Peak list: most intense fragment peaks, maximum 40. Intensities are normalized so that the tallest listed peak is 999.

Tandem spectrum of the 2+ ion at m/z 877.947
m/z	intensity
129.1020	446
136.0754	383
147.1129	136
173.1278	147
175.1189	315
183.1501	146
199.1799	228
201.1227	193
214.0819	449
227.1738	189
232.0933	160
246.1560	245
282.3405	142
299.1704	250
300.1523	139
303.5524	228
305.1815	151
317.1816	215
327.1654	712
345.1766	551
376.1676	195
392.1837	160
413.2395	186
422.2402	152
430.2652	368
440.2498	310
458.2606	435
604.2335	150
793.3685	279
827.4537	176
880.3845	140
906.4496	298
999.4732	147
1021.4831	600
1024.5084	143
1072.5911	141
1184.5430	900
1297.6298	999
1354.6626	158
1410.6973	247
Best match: GSSLIIYDIMDEITGK
Probability correct: 99%
Mods: none | Formula: C77H127N17O27S | Theoretical neutral mass: 1753.8808 Da | Matched intensity: 72% | Bond coverage: 9 of 15 | Species: Bos taurus | Neutral mass: 1753.879 Da | Residues whose order the peaks leave open: G1-S3, M10-I13, T14-G15
Labelled peaks: [(1297.6298, "y11"), (1184.5430, "y10"), (327.1654, "b4-H2O"), (1021.4831, "y9"), (345.1766, "b4"), (214.0819, "b3-H2O"), (129.1020, "y1-H2O"), (458.2606, "b5"), (136.0754, "immonium Y"), (430.2652, "a5"), (440.2498, "b5-H2O"), (906.4496, "y8"), (793.3685, "y7"), (1410.6973, "y12"), (199.1799, "internal-LI-CO"), (317.1816, "a4"), (201.1227, "internal-SL"), (227.1738, "internal-LI"), (232.0933, "b3"), (305.1815, "y3"), (173.1278, "internal-SL-CO"), (147.1129, "y1")]

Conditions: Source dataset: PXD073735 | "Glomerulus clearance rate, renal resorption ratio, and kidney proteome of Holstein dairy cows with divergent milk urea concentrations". The biological source of the sample is Bos taurus. Recorded for this sample: strain: German Holstein; material: kidney cortex and medulla; medium: total mixed ration, 15% crude protein. For digestion, trypsin was used. The experiment used Q Exactive HF as its mass spectrometer.